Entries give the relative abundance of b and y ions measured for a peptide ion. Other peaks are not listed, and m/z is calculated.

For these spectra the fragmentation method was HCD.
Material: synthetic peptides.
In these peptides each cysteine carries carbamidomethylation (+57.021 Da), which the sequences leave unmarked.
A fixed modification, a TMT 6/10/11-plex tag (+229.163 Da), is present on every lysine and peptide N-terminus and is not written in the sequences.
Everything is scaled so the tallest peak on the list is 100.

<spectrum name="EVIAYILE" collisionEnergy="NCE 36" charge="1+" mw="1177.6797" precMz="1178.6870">
<MZ>261.1445 359.2128 458.2812 571.3653 642.4024 805.4657 918.5498 1031.6338</MZ>
<ab>1 60 74 72 100 49 8 2</ab>
<label>"y2" "b1" "b2" "b3" "b4" "b5" "b6" "b7"</label>
</spectrum>

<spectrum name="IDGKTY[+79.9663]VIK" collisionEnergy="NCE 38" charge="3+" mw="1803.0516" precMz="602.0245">
<MZ>343.2543 376.2757 436.7839 458.2812 487.3078 489.3598 515.3027 588.4282 608.8226 645.3854 658.3568 673.8961 714.8988 731.4095 831.4579 932.5056</MZ>
<ab>32 55 23 100 13 24 5 14 14 5 15 69 14 19 5 6</ab>
<label>"b1" "y1" "b4^2" "b2" "b5^2" "y2" "b3" "y3" "b6^2" "y6^2" "b7^2" "y7^2" "b8^2" "y8^2" "y4" "y5"</label>
</spectrum>

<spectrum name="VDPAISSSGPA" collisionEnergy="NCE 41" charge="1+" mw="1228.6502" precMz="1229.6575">
<MZ>187.1077 244.1292 329.2386 444.2656 541.3184 612.3555 725.4395 812.4716</MZ>
<ab>9 2 26 100 14 25 6 3</ab>
<label>"y2" "y3" "b1" "b2" "b3" "b4" "b5" "b6"</label>
</spectrum>

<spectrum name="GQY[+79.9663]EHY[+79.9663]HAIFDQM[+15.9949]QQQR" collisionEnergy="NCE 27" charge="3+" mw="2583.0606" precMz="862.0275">
<MZ>175.1190 303.1775 415.2502 431.2361 462.6943 559.2947 584.2092 652.7386 688.2572 706.3301 709.3357 744.7992 787.3225 818.3334 830.8505 834.3887 875.8469 899.3800 924.3814 939.8762 949.4156 963.9012 1013.3939 1077.4232 1096.4840 1141.4525 1167.4111 1205.4818 1209.5681 1280.6052 1417.6641</MZ>
<ab>14 7 2 7 9 8 24 82 93 8 28 100 8 42 17 49 96 10 12 12 23 3 4 7 37 6 9 7 21 14 4</ab>
<label>"y1" "y2" "b2" "y3" "b5^2" "y4" "b6^2" "b7^2" "b8^2" "y5" "y11^2" "b9^2" "b4" "b10^2" "y12^2" "y6" "b11^2" "y13^2" "b5" "b12^2" "y7" "y14^2" "b13^2" "b14^2" "y8" "b15^2" "b6" "b16^2" "y9" "y10" "y11"</label>
</spectrum>

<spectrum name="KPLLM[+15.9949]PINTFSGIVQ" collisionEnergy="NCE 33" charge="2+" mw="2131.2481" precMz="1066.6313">
<MZ>147.0764 246.1448 359.2289 416.2504 503.2824 587.4281 634.4142 650.3508 684.4809 691.4357 741.9595 751.3985 797.5649 815.4938 859.0098 887.5205 910.6490 944.0626 1057.6844 1075.5782 1267.8212 1381.8641 1482.9119</MZ>
<ab>32 56 2 4 5 100 52 3 1 48 51 1 12 23 27 54 28 25 35 2 9 4 2</ab>
<label>"y1" "y2" "y3" "y4" "y5" "b1" "b7^2" "y6" "b2" "b8^2" "b9^2" "y7" "b3" "b10^2" "b11^2" "b12^2" "b4" "b13^2" "b5" "y10" "b7" "b8" "b9"</label>
</spectrum>

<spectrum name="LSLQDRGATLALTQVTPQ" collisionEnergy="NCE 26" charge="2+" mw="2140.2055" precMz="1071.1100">
<MZ>244.1292 345.1768 785.4617 786.4559 849.4910 899.0252 949.5491 1071.6045 1355.7642 1898.0908</MZ>
<ab>12 4 1 2 5 11 32 100 1 1</ab>
<label>"y2" "y3" "b13^2" "b5" "b14^2" "b15^2" "b16^2" "y10" "y13" "b16"</label>
</spectrum>